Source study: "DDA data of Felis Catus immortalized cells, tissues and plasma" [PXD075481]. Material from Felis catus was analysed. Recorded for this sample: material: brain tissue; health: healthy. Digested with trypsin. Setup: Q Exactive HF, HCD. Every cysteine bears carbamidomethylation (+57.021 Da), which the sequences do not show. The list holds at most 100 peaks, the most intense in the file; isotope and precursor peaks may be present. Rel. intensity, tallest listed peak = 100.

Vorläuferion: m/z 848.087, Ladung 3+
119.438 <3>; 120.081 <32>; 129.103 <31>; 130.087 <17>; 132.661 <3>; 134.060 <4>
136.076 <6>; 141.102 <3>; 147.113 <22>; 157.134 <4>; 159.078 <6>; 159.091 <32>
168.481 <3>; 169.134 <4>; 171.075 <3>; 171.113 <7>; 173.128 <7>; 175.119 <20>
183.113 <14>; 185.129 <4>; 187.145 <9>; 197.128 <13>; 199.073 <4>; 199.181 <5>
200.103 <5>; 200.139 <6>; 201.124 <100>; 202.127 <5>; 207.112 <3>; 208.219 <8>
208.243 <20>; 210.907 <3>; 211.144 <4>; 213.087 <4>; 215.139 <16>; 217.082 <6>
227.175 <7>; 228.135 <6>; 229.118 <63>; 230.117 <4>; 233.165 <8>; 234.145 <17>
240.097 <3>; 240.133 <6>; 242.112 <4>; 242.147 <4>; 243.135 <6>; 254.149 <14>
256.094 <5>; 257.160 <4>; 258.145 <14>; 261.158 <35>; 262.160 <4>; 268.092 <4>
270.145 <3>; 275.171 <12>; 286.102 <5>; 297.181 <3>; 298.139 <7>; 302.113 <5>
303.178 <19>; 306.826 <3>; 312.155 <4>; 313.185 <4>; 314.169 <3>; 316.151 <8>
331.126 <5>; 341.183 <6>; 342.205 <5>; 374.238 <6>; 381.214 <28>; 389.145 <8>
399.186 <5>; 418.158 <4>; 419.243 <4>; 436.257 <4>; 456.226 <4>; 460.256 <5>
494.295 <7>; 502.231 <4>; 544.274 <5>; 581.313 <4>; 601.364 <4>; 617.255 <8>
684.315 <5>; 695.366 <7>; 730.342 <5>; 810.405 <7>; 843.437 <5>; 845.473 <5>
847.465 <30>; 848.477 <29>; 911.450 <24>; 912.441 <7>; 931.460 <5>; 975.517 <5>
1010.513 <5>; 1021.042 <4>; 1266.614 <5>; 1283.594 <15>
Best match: DLLSDWLDSTLGSEVTDNSIFSK
Match probability: 0.99
Molecular formula: C111H172N26O42 | Intensity explained: 60% | Cleavages seen: 13 of 22 | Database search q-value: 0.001 | Organism: Felis catus | Observed mass: 2541.239 Da | Order not shown by the fragments: D1-L2, S4-W6, D8-L11, G12-E14, N18-S19
Assigned peaks:
147.113 → y1
234.145 → y2
381.214 → y3
494.295 → y4
695.366 → y6
810.405 → y7
911.450 → y8
456.226 → y8^2
1010.513 → y9
1283.594 → y12
229.118 → b2
342.205 → b3
730.342 → b6
843.437 → b7
129.103 → y1-18
130.087 → y1-17
201.124 → a2
171.113 → int. LG
187.145 → int. TL-28
197.128 → int. TL-18
199.073 → int. SE-18
199.181 → int. LL-28
215.139 → int. TL
217.082 → int. SE
227.175 → int. LL
233.165 → int. IF-28
240.133 → int. LGS-18
258.145 → int. LGS
261.158 → int. IF
298.139 → int. LSD-18
302.113 → int. DW
316.151 → int. LSD
331.126 → int. TDN
389.145 → int. SDW
418.158 → int. TDNS
502.231 → int. LSDW
120.081 → imm(F)
159.091 → imm(W)
202.127 → a2 isotope
262.160 → int. IF isotope